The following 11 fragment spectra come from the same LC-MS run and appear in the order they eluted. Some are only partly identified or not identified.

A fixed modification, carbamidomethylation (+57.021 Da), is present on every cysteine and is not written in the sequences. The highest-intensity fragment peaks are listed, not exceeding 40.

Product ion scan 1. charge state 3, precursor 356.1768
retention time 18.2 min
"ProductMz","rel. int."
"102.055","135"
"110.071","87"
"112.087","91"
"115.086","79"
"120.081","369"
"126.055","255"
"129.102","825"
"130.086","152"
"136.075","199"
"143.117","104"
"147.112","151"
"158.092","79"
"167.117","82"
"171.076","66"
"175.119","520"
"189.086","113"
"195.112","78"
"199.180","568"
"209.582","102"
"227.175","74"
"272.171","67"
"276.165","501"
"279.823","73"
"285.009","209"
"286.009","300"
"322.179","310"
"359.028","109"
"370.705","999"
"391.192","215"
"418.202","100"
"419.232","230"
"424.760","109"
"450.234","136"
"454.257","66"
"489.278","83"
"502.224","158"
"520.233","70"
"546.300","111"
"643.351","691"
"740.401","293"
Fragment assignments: 175.12 = y1, 276.17 = y2, 391.19 = y3, 520.23 = y4, 450.23 = b4, 158.09 = y1-NH3, 502.22 = y4-H2O, 102.06 = imm E, 112.09 = imm R-NH3, 120.08 = imm F
Assignment: SKFSPEN(+0.98)TR, probability 0.99
Molecular formula: C45H71N13O17; Precursor error: -0.5 ppm; Backbone bonds with an ion: 5 of 8

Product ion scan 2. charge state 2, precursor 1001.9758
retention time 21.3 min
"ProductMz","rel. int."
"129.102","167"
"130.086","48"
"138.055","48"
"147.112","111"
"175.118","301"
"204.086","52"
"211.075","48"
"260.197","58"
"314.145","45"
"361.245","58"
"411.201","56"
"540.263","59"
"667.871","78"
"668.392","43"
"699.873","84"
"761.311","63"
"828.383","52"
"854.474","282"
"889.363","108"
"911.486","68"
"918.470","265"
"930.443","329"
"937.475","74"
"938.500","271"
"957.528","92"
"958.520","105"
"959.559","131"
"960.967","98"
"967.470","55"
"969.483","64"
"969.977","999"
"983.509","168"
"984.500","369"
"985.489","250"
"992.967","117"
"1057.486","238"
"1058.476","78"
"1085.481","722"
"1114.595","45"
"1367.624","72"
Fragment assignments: 147.11 = y1, 260.20 = y2, 361.25 = y3, 918.47 = y8, 1114.60 = y10, 699.87 = y12^2+, 761.31 = b7, 889.36 = b8, 1085.48 = b10, 1367.62 = b13, 129.10 = y1-H2O, 130.09 = y1-NH3, 854.47 = y8-CH4SO, 1057.49 = a10, 969.98 = precursor-CH4SO^2+, 992.97 = precursor-H2O^2+, 314.15 = internal-GQQ, 411.20 = internal-PGQQ
Assignment: SGQ(+0.98)SEDRQPVPGQQM(+15.99)TLK, probability 0.70 / SGQ(+0.98)SEDRQPVP(+15.99)GQQMTLK, probability 0.10 / another sequence or form, probability 0.20
Positional isomers that this scan does not fully resolve.

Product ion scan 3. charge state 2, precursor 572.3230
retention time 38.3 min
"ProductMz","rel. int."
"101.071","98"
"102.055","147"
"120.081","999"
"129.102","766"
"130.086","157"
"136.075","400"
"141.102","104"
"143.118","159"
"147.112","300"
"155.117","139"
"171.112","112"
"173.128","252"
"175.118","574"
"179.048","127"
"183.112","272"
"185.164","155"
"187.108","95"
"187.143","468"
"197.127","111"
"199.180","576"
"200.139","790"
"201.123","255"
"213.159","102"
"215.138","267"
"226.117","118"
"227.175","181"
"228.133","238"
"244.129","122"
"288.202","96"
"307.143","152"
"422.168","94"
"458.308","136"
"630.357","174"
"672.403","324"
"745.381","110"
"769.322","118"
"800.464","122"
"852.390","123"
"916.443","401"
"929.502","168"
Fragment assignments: 175.12 = y1, 672.40 = y6, 800.46 = y7, 929.50 = y8, 215.14 = b2, 197.13 = b2-H2O, 187.14 = a2, 101.07 = imm Q, 102.06 = imm E
Assignment: TLEQALQ(+0.98)LAR, probability 0.70 / another sequence or form, probability 0.30

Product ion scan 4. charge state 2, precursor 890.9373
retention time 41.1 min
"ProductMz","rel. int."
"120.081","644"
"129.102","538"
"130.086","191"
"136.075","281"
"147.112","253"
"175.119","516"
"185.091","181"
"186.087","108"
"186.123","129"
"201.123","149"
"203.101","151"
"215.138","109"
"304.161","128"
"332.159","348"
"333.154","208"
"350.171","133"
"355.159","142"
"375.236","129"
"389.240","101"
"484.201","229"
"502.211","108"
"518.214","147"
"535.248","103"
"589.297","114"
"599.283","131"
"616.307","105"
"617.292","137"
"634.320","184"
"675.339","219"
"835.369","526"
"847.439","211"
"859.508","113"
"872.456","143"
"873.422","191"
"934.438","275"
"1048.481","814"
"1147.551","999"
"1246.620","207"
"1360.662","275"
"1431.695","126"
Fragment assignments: 175.12 = y1, 375.24 = y3, 675.34 = y6, 835.37 = y7, 934.44 = y8, 1048.48 = y9, 1147.55 = y10, 1246.62 = y11, 1360.66 = y12, 1431.70 = y13, 203.10 = b2, 350.17 = b3, 535.25 = b5, 634.32 = b6, 847.44 = b8, 185.09 = b2-H2O, 332.16 = b3-H2O, 616.31 = b6-H2O, 617.29 = b6-NH3, 186.09 = internal-AN, 201.12 = internal-SI, 333.15 = internal-FAN, 120.08 = imm F
Assignment: TTFANVVNVCGNQ(+0.98)SIR, probability 0.60 / TTFANVVNVCGN(+0.98)QSIR, probability 0.35
Positional isomers that this scan does not fully resolve.
Taxon: Homo sapiens

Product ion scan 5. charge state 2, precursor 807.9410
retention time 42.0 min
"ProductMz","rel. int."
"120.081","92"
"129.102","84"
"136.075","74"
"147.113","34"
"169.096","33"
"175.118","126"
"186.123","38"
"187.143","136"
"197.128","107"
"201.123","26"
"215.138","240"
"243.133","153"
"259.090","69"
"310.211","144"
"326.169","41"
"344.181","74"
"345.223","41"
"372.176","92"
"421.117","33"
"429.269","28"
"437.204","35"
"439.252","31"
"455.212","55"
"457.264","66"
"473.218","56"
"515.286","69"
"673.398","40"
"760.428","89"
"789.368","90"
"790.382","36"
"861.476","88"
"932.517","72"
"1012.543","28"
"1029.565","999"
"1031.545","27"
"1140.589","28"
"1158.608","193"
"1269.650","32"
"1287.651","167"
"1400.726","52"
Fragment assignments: 175.12 = y1, 1158.61 = y12, 243.13 = b2, 344.18 = b3, 457.26 = b4, 1140.59 = y12-H2O, 326.17 = b3-H2O, 439.25 = b4-H2O, 215.14 = a2, 429.27 = a4, 372.18 = internal-ELE
Assignment: LETLAAIGGGELESVR, probability 0.85 / another sequence or form, probability 0.15
Molecular formula: C69H119N19O25; Precursor error: +3.1 ppm; Backbone bonds with an ion: 4 of 15

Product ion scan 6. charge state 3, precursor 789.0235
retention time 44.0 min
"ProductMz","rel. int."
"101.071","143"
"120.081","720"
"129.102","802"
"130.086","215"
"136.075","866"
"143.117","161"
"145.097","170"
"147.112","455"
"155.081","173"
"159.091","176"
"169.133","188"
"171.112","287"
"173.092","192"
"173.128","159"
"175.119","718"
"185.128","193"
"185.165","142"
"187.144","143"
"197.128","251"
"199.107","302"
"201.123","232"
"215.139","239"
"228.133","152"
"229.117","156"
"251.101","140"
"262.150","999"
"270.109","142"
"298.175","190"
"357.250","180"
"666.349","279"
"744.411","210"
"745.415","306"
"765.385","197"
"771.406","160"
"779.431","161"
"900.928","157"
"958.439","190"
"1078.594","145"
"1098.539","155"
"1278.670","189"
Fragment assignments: 175.12 = y1, 262.15 = y2, 765.39 = y6, 900.93 = y16^2+, 958.44 = y17^2+, 173.09 = b2, 155.08 = b2-H2O, 270.11 = b3-NH3, 145.10 = a2, 143.12 = internal-GI-CO, 171.11 = internal-GI, 201.12 = internal-IN(+0.98)-CO, 229.12 = internal-IN(+0.98), 101.07 = imm Q, 120.08 = imm F, 136.08 = imm Y
Assignment: ATNYN(+0.98)AGDRSTDYGIFQIN(+0.98)SR, probability 0.70 / ATNYN(+0.98)AGDRSTDYGIFQ(+0.98)INSR, probability 0.05 / ATN(+0.98)YNAGDRSTDYGIFQIN(+0.98)SR, probability 0.05 / another sequence or form, probability 0.20
Positional isomers that this scan does not fully resolve.
Taxon: Homo sapiens

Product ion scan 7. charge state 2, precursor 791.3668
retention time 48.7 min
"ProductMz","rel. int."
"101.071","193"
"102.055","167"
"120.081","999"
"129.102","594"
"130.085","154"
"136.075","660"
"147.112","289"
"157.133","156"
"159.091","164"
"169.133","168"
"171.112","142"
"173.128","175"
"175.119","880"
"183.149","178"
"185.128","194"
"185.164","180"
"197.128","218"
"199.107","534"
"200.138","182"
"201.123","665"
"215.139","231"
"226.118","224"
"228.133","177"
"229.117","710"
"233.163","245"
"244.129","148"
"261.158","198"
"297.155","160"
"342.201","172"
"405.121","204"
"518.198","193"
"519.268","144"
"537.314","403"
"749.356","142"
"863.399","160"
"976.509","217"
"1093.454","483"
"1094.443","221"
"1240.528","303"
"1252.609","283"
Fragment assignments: 175.12 = y1, 519.27 = y4, 749.36 = y6, 863.40 = y7, 1093.45 = y9, 1240.53 = y10, 229.12 = b2, 342.20 = b3, 201.12 = a2, 102.06 = imm E, 120.08 = imm F
Assignment: N(+0.98)LLFN(+0.98)DNTECLAR, probability 0.95
Molecular formula: C66H104N18O25S; Precursor error: +3.1 ppm; Backbone bonds with an ion: 7 of 12; Taxon: Homo sapiens

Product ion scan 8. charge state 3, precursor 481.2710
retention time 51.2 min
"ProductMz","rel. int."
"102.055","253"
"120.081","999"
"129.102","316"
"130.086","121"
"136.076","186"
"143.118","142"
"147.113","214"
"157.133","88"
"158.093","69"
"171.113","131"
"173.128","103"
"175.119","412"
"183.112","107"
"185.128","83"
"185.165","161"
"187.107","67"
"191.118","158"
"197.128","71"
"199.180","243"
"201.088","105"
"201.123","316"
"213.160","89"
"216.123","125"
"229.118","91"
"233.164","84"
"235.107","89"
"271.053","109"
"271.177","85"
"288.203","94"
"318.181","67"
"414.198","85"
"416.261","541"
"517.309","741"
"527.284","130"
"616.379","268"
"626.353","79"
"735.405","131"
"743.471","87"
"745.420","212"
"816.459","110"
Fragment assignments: 175.12 = y1, 288.20 = y2, 416.26 = y4, 517.31 = y5, 616.38 = y6, 745.42 = y7, 816.46 = y8, 171.11 = b2, 527.28 = b6, 626.35 = b7, 158.09 = y1-NH3, 271.18 = y2-NH3, 143.12 = a2
Assignment: LGLGADVAQ(+0.98)VTGALR, probability 0.99
Molecular formula: C62H108N18O21; Precursor error: -1.7 ppm; Backbone bonds with an ion: 9 of 14; Taxon: Homo sapiens

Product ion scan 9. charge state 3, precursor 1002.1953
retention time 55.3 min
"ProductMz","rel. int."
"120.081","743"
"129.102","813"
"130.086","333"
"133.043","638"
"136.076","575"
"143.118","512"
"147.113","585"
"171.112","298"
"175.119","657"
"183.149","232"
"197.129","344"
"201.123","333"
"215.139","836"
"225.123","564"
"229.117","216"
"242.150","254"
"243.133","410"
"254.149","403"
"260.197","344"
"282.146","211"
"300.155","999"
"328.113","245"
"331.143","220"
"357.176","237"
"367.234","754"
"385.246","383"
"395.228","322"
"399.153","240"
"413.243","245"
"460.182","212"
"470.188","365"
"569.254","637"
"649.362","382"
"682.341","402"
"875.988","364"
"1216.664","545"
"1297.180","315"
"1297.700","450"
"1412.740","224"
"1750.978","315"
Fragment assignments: 147.11 = y1, 260.20 = y2, 1297.70 = y10, 649.36 = y10^2+, 1412.74 = y11, 1750.98 = y14, 875.99 = y14^2+, 1216.66 = y21^2+, 243.13 = b2, 300.16 = b3, 413.24 = b4, 129.10 = y1-H2O, 130.09 = y1-NH3, 225.12 = b2-H2O, 282.15 = b3-H2O, 395.23 = b4-H2O, 215.14 = a2, 385.25 = a4, 143.12 = internal-LG-CO, 171.11 = internal-LG, 242.15 = internal-AAV, 328.11 = internal-PDD, 331.14 = internal-GIC, 357.18 = internal-DAAV, 399.15 = internal-PDDA, 470.19 = internal-PDDAA, 569.25 = internal-PDDAAV, 120.08 = imm F, 133.04 = imm C(cam), 136.08 = imm Y
Assignment: ELGICPDDAAVIPIKN(+0.98)N(+0.98)RFYTIEILK, probability 0.90
Molecular formula: C136H218N32O42S; Precursor error: +0.5 ppm; Backbone bonds with an ion: 9 of 25; Taxon: Homo sapiens

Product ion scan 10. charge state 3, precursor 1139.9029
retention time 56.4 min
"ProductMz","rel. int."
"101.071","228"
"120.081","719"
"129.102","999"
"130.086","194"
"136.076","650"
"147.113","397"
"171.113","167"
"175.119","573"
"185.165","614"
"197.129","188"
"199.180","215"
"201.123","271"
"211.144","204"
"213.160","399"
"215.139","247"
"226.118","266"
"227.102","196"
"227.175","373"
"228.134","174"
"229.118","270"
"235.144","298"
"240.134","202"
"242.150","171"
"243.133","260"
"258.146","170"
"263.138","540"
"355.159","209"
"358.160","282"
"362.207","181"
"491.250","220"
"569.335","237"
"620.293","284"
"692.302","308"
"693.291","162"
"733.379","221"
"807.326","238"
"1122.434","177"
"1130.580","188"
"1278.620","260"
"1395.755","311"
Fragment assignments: 147.11 = y1, 692.30 = y6, 807.33 = y7, 1278.62 = y22^2+, 263.14 = b2, 362.21 = b3, 491.25 = b4, 620.29 = b5, 733.38 = b6, 129.10 = y1-H2O, 130.09 = y1-NH3, 258.15 = y2-NH3, 235.14 = a2, 358.16 = internal-VEE, 101.07 = imm Q, 136.08 = imm Y
Assignment: VYVEELKPTPEGDLEILLQKWEN(+0.98)GECAQK at M+1, probability 0.90
Molecular formula: C152H238N36O51S; Backbone bonds with an ion: 9 of 28; Taxon: Bos taurus

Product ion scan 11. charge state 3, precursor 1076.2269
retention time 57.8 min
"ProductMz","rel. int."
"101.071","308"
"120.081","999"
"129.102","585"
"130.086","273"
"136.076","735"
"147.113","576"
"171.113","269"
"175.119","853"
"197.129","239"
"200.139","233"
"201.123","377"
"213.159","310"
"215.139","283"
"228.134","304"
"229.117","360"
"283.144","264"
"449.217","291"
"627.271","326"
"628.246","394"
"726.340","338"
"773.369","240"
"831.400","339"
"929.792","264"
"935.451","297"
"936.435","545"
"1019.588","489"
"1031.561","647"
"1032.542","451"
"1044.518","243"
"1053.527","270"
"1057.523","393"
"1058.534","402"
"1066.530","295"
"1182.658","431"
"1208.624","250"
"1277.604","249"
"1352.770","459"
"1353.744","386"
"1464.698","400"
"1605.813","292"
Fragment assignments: 147.11 = y1, 1019.59 = y9, 1182.66 = y10, 1352.77 = y12, 229.12 = b2, 773.37 = b8, 936.44 = b9, 129.10 = y1-H2O, 130.09 = y1-NH3, 201.12 = a2, 627.27 = internal-PSQEGQ, 101.07 = imm Q, 136.08 = imm Y
Assignment: LDGQ(+0.98)ISSAYPSQEGQVLVGIYGQYQLLGIK at M+1, probability 0.55 / another sequence or form, probability 0.45

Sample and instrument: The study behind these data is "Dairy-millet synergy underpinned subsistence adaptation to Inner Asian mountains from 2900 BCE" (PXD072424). This one is from Homo sapiens. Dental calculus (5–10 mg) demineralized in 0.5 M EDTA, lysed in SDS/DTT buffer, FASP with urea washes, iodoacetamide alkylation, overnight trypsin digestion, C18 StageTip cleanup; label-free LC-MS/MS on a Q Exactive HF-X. Experimental condition: material: dental calculus; extract: EDTA demineralization, FASP tryptic digest. Cleaved with trypsin.